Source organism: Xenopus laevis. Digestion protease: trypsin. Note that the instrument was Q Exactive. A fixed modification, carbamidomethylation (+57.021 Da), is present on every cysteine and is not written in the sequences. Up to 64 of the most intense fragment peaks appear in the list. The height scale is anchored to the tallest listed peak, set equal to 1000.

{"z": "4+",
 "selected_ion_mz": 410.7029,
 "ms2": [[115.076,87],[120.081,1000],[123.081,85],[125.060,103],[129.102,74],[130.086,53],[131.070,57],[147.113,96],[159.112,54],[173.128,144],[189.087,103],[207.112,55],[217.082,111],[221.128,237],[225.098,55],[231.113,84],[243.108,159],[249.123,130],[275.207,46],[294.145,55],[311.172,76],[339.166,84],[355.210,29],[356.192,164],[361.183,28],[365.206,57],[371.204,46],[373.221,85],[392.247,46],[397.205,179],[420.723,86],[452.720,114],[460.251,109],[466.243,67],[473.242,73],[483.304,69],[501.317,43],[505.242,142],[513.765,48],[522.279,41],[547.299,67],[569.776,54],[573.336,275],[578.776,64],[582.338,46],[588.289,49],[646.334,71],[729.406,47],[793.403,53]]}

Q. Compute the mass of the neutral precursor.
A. (m/z − 1.00728) × 4 = 1638.782 Da.

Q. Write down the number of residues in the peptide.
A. Number of residues: 13.

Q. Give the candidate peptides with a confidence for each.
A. QNIQFSEFSM(+15.99)HKK (confidence 99%)

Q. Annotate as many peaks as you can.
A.
| m/z | ion |
|---|---|
| 120.08 | immonium F |
| 129.10 | y1-H2O |
| 130.09 | y1-NH3 |
| 147.11 | y1 |
| 189.09 | internal SE-CO |
| 217.08 | internal SE |
| 225.10 | b2-H2O |
| 243.11 | b2 |
| 275.21 | y2 |
| 339.17 | b3-NH3 |
| 356.19 | b3 |
| 365.21 | y6-CH4SO^2 |
| 397.21 | y6^2 |
| 452.72 | y7-H2O^2 |
| 466.24 | b4-H2O |
| 473.24 | y8-CH4SO^2 |
| 505.24 | y8^2 |
| 569.78 | y9-H2O^2 |
| 578.78 | y9^2 |
| 582.34 | y5-CH4SO |
| 646.33 | y5 |
| 729.41 | y6-CH4SO |
| 793.40 | y6 |